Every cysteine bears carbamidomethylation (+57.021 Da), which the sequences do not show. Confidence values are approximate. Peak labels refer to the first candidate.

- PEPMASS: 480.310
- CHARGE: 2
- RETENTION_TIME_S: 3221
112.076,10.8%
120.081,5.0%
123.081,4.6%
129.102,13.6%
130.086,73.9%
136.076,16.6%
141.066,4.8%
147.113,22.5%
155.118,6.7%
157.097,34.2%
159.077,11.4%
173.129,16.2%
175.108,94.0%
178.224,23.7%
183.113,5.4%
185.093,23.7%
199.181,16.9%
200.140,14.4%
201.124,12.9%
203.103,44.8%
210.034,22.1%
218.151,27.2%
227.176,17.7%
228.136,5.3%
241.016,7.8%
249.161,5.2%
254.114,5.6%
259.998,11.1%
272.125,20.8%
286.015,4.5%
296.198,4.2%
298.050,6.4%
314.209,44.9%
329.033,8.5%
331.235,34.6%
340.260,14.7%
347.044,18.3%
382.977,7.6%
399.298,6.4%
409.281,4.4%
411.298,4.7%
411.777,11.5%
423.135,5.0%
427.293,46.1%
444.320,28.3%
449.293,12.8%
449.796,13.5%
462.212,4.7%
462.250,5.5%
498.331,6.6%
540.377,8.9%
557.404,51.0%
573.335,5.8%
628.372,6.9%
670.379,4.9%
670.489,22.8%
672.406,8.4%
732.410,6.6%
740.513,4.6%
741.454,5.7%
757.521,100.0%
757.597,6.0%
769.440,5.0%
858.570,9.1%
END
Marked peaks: {"y1 +K": 147.11, "y2 +A": 218.15, "y3 +I": 331.24, "y4 +I": 444.32, "y5 +I": 557.40, "y6 +I": 670.49, "y7 +S": 757.52, "y8 +T": 858.57, "b2 +TT": 203.10, "y1-H2O": 129.10, "y1-NH3": 130.09, "y2-H2O": 200.14, "y2-NH3": 201.12, "y3-NH3": 314.21, "y4-NH3": 427.29, "y5-NH3": 540.38, "b2-H2O": 185.09, "b3-H2O": 272.13, "a2": 175.11, "int. II-CO": 199.18, "int. II": 227.18, "int. III": 340.26, "int. IIIA": 411.30}
Candidates:
- TTSIIIIAK	0.99
Molecular formula: C44H82N10O13
Theoretical neutral mass: 958.6063 Da
Bond coverage: 8 of 8
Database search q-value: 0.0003
Organism: Plasmodium berghei
Residues the ladder does not order: none

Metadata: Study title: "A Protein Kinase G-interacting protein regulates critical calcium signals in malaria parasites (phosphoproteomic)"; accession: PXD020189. In terms of species, the sample is from Plasmodium berghei ANKA. Conditions of this sample: strain: ANKA. The peptides come from proteins digested with trypsin. Data acquired on Orbitrap Fusion Lumos.